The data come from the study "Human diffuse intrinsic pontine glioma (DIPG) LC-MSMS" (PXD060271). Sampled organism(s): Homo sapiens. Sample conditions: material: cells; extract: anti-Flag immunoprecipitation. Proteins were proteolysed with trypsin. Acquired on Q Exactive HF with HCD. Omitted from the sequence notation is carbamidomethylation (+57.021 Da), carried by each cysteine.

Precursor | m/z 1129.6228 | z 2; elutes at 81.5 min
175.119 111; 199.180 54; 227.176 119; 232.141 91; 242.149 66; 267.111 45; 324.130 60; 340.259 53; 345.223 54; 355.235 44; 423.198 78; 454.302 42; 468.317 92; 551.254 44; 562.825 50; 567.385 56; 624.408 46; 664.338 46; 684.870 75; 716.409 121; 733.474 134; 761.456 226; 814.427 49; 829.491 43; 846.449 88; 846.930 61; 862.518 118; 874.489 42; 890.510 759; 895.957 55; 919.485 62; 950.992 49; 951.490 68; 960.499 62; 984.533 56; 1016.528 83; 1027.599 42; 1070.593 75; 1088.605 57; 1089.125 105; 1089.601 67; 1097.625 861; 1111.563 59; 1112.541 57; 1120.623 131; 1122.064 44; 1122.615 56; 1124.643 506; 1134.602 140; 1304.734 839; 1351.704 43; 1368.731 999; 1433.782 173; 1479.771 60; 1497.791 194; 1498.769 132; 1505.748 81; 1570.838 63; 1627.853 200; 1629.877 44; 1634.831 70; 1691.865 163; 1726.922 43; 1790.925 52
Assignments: {"175.119": "y1", "232.141": "y2", "345.223": "y3", "716.409": "y7", "829.491": "y8", "1027.599": "y10", "1124.643": "y11", "562.825": "y11^2", "1368.731": "y13", "684.870": "y13^2", "1497.791": "y14", "1634.831": "y15", "1691.865": "y16", "1790.925": "y17", "895.957": "y17^2", "1016.528": "y19^2", "227.176": "b2", "340.259": "b3", "468.317": "b4", "567.385": "b5", "624.408": "b6", "761.456": "b7", "890.510": "b8", "1134.602": "b10", "1304.734": "y13-64", "1351.704": "y13-17", "1433.782": "y14-64", "1479.771": "y14-18", "1570.838": "y15-64", "1627.853": "y16-64", "1726.922": "y17-64", "950.992": "y18-18^2", "951.490": "y18-17^2", "984.533": "y19-64^2", "1070.593": "b10-64", "199.180": "a2", "733.474": "a7", "862.518": "a8", "1097.625": "p-64^2", "1120.623": "p-18^2", "242.149": "int. IQ", "267.111": "int. HE", "324.130": "int. GHE", "355.235": "int. LIQ", "423.198": "int. VGHE", "454.302": "int. LIQV"}
Match: LLIQVGHEPM[+15.9949]PPTLGTNVLGR 99%
PTMs: oxidation on M10 | Elemental formula: C100H168N28O29S | Theoretical neutral mass: 2257.2253 Da | Precursor mass error: +2.6 ppm | Backbone bonds with an ion: 14 of 20 | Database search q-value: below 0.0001 | Protein's organism: Homo sapiens | Measured neutral mass: 2257.231 Da